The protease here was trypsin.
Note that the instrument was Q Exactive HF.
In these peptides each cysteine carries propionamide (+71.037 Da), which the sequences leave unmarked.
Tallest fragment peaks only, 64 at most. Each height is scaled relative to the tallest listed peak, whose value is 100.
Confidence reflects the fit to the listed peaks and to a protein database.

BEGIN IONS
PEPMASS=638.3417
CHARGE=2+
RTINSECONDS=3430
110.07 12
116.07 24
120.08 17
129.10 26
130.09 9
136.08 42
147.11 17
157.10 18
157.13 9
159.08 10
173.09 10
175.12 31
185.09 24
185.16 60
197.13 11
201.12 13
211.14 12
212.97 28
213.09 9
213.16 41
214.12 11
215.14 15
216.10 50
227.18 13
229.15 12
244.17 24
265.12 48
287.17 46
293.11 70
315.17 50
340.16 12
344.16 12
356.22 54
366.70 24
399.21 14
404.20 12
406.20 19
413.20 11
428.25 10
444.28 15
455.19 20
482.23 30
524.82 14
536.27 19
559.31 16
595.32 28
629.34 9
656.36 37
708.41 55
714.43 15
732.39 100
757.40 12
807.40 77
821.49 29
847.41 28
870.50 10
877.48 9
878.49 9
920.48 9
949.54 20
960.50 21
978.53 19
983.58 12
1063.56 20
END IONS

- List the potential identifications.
  * DPNQILIGYSR, 90%

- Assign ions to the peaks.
  136.08	immonium Y
175.12	y1
185.09	a2
213.09	b2
455.19	b4
482.23	y4
595.32	y5
629.34	precursor-18^2
708.41	y6
821.49	y7
949.54	y8

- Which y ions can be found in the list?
  y1, y4, y5, y6, y7 and y8.

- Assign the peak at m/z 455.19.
  m/z 455.19 is labelled b4, which refers to the first 4 residues (DPNQ), charge 1+.

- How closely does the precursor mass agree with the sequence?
  Error in ppm: +5.4 (calculated m/z 638.3382).

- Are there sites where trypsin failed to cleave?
  None were missed.